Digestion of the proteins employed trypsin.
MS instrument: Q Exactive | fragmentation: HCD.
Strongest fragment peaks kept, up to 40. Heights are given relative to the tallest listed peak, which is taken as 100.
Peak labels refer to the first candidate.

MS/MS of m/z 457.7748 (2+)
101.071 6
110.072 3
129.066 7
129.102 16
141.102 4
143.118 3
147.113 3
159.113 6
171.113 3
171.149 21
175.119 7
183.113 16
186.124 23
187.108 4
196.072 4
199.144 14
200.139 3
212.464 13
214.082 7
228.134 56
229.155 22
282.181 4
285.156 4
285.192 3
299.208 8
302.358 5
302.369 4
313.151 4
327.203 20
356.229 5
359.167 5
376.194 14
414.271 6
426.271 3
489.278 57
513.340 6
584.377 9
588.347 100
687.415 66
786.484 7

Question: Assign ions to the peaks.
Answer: y5 (588.347), y6 (687.415), y4 (489.278), b3 (228.134), int. VV-CO (171.149), b4 (327.203), int. VV (199.144), y3 (376.194), a4 (299.208), y1 (175.119), y7 (786.484), b2 (129.066), a2 (101.071), y3-NH3 (359.167), a3 (200.139), int. AV (171.113), int. AV-CO (143.118), b5 (426.271)

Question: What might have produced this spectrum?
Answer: {"GAVVVINSR": 0.99}

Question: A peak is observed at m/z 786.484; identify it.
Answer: For m/z 786.484, the assignment is y7: the last 7 residues (VVVINSR), charge 1+.